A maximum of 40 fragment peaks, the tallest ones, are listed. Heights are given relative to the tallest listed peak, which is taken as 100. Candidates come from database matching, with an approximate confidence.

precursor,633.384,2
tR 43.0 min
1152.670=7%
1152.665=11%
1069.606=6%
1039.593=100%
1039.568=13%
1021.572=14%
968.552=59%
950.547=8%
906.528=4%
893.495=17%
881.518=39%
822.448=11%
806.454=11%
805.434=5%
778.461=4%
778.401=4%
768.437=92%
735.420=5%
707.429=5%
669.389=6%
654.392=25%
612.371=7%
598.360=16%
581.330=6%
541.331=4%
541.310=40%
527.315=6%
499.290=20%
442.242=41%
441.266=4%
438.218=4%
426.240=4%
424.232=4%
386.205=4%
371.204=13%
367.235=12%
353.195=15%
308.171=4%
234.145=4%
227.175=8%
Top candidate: LLASLNLVAHSK, almost certain, 99%
Modifications: none
Chemical formula: C57H100N16O16
Bonds covered: 10 of 11
Measured neutral mass: 1264.753 Da
Peaks accounted for: {"227.18": "b2+", "234.15": "y2+", "308.17": "internal VAH", "353.20": "y3-H2O+", "367.24": "b4-H2O+", "371.20": "y3+", "386.21": "internal ASLN", "424.23": "y4-H2O+", "441.27": "y8++", "442.24": "y4+", "541.31": "y5+", "612.37": "b6+", "654.39": "y6+", "768.44": "y7+", "881.52": "y8+", "950.55": "y9-H2O+", "968.55": "y9+", "1021.57": "y10-H2O+", "1039.59": "y10+", "1152.67": "y11+"}

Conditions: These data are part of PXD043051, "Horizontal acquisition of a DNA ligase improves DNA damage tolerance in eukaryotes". Taxonomy: Adineta vaga. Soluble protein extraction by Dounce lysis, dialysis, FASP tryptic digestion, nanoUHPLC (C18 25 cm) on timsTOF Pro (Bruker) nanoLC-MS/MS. The sample: material: whole animal soluble protein extract. The proteins had been digested by trypsin. Which instrument? timsTOF Pro.